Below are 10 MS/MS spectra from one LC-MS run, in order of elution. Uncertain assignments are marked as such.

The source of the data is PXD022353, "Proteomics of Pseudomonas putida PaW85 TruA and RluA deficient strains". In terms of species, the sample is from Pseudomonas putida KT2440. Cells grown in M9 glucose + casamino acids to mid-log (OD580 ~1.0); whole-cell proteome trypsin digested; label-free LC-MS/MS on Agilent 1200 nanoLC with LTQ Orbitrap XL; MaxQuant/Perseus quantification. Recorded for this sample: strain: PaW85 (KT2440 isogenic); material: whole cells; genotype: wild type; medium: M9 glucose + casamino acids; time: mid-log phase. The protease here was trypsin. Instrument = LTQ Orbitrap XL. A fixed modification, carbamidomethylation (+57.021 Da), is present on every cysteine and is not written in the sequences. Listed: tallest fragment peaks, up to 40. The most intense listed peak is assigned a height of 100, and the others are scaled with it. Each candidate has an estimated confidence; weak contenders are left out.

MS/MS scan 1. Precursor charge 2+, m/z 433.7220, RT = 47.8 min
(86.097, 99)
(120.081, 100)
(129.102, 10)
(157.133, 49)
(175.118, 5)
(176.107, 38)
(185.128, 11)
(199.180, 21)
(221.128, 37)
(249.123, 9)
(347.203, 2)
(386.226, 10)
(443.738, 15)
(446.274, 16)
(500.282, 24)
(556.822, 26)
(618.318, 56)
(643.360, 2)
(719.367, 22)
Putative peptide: FTGDVTAR
Confidence in the match: near certain
Ion assignments: 175.12 y1, 347.20 y3, 446.27 y4, 618.32 y6, 719.37 y7, 249.12 b2, 221.13 a2, 120.08 imm F

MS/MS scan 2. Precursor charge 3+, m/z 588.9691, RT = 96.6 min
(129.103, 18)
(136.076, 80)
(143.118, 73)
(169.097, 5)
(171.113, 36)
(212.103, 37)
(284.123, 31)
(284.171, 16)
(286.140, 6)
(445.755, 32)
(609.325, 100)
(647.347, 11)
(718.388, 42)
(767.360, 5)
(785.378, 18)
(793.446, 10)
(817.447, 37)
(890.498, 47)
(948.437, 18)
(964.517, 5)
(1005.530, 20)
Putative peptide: KQAAPDSSYVASLYHK
Confidence in the match: very likely
Ion assignments: 284.17 y2, 647.35 y5, 718.39 y6, 817.45 y7, 785.38 b8, 948.44 b9, 129.10 y1-H2O, 767.36 b8-H2O, 284.12 int(APD), 136.08 imm Y

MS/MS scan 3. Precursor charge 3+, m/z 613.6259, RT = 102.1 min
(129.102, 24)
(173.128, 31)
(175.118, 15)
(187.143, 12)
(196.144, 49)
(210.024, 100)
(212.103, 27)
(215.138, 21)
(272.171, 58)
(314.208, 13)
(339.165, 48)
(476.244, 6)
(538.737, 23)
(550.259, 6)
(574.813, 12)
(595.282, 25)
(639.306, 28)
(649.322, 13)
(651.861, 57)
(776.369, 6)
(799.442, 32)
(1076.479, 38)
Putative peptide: [Gln->pyro-Glu]-QLDPNVIGNEHYETAR
Confidence in the match: very likely
Ion assignments: 175.12 y1, 476.24 y4, 639.31 y5, 776.37 y6, 1076.48 y9, 538.74 y9++, 595.28 y10++

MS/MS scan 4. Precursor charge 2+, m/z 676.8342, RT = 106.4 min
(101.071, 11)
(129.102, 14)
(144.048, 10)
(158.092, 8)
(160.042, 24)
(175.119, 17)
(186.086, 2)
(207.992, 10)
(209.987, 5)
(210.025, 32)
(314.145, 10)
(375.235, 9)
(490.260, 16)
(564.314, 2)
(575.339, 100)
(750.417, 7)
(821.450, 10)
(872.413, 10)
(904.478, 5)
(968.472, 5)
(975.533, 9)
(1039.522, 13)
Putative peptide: NAQAM[Oxidation]ASVFIER
Confidence in the match: near certain
Ion assignments: 175.12 y1, 564.31 y4, 750.42 y6, 821.45 y7, 968.47 y8, 1039.52 y9, 186.09 b2, 314.15 b3, 158.09 a2, 101.07 imm Q

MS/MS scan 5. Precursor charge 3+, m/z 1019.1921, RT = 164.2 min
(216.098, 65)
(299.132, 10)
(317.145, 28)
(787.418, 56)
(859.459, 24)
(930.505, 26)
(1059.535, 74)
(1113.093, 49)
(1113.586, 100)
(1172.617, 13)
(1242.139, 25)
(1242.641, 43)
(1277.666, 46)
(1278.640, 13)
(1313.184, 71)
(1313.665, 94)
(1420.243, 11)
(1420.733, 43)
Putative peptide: SQTLAAEEPEKLEQLSQLEAAQDELKR at M+1
Confidence in the match: very likely
Ion assignments: 859.46 y7, 930.51 y8, 1059.54 y9, 1172.62 y10, 1113.09 y19++, 1242.14 y21++, 1277.67 y22++, 1313.18 y23++, 1420.24 y25++, 216.10 b2, 317.15 b3, 299.13 b3-H2O, 1113.59 y19++ isotope, 1242.64 y21++ isotope

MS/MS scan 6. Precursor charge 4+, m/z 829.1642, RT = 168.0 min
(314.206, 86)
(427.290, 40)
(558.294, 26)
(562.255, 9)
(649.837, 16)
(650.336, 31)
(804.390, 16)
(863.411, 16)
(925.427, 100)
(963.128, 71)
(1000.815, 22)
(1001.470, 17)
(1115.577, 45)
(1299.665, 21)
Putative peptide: SLLLLGEGHCFRDQVLEACPTLNKGGEGSR
Confidence in the match: toss-up
Ion assignments: 562.26 y6, 804.39 y8, 1115.58 y11, 558.29 y11++, 863.41 y23+++, 925.43 y25+++, 963.13 y26+++, 1000.82 y27+++, 314.21 b3, 427.29 b4

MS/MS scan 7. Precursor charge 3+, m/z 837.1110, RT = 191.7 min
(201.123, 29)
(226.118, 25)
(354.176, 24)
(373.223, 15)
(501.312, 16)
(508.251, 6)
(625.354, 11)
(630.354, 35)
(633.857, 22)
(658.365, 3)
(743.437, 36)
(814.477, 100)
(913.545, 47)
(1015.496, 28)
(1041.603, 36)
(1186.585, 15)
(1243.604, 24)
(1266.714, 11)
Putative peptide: EVPFKWVNAGDPQQVAIEVNIR
Confidence in the match: very likely
Ion assignments: 501.31 y4, 630.35 y5, 743.44 y6, 814.48 y7, 913.55 y8, 1041.60 y9, 1266.71 y11, 633.86 y11++, 1243.60 b11, 625.35 y11-NH3++, 201.12 a2, 226.12 int(PQ), 354.18 int(PQQ), 373.22 int(PFK), 658.37 int(PFKWV)

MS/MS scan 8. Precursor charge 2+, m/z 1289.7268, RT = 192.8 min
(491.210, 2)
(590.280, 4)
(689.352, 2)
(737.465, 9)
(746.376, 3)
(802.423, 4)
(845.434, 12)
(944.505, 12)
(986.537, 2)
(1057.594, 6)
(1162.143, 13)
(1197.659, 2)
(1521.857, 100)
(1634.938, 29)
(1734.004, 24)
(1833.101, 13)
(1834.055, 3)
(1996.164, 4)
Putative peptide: LAAPTEYVVLPETISKEPLGPVVR
Confidence in the match: very likely
Ion assignments: 737.47 y7, 1521.86 y14, 1634.94 y15, 1734.00 y16, 1833.10 y17, 1996.16 y18, 1162.14 y21++, 1197.66 y22++, 746.38 b7, 845.43 b8, 944.51 b9, 1057.59 b10, 491.21 int(PTEY), 590.28 int(PTEYV), 689.35 int(PTEYVV)

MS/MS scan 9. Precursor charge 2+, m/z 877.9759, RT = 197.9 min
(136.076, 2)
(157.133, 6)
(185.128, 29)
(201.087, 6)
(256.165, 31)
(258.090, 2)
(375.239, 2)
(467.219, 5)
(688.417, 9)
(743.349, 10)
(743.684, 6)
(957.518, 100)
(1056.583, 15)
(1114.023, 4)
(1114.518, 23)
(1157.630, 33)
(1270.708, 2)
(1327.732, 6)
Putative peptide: EALNGLTVPGDMGLIVR
Confidence in the match: very likely
Ion assignments: 688.42 y6, 957.52 y9, 1056.58 y10, 1157.63 y11, 1270.71 y12, 1327.73 y13, 201.09 b2, 467.22 b5-H2O, 157.13 int(AL-CO), 185.13 int(AL)

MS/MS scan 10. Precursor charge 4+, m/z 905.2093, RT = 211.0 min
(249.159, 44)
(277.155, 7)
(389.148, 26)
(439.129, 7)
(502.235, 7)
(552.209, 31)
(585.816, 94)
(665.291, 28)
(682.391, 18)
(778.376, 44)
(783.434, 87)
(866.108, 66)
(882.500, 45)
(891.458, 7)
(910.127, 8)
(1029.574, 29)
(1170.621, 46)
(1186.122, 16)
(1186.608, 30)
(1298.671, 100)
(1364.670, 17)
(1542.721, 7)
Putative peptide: IYCDILLMPQSEALLEKEEGQQFVTGEVHIK
Confidence in the match: very likely
Ion assignments: 682.39 y6, 783.43 y7, 882.50 y8, 1029.57 y9, 1186.12 y21++, 1298.67 y23++, 866.11 y23+++, 277.16 b2, 552.21 b4, 665.29 b5, 778.38 b6, 891.46 b7, 249.16 a2, 389.15 int(CDI), 439.13 int(YCD), 502.24 int(CDIL)